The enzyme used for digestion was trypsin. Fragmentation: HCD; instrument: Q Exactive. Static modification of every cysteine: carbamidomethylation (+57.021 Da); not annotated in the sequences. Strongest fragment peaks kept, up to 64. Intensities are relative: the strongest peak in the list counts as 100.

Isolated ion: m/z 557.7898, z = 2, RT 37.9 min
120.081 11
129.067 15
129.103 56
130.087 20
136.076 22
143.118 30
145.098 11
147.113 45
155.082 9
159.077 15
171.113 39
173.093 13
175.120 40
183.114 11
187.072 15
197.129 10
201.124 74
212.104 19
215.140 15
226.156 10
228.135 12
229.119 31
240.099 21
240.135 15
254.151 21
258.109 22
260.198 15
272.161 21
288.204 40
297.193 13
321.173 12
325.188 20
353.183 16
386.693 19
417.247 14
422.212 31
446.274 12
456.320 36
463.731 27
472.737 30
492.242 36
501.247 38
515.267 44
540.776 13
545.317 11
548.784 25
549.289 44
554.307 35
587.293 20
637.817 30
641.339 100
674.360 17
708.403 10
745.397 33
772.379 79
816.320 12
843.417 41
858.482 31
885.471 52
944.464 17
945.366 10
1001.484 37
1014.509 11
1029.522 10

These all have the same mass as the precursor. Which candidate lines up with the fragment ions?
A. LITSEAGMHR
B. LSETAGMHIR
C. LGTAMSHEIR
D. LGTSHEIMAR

C, LGTAMSHEIR. Looking at matched b and y ions, we get 3 for A, 5 for B, 16 for C and 9 for D.

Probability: 0.99
Fragment annotation: 175.12 y1 +R, 288.20 y2 +I, 417.25 y3 +E, 554.31 y4 +H, 641.34 y5 +S, 321.17 y5^2+, 772.38 y6 +M, 386.69 y6^2+, 843.42 y7 +A, 422.21 y7^2+, 944.46 y8 +T, 472.74 y8^2+, 1001.48 y9 +G, 501.25 y9^2+, 171.11 b2 +LG, 272.16 b3 +T, 463.73 y8-18^2+, 492.24 y9-18^2+, 254.15 b3-18, 325.19 b4-18, 143.12 a2, 548.78 prec-18^2+, 145.10 int. TA-28, 155.08 int. TA-18, 159.08 int. GT, 173.09 int. TA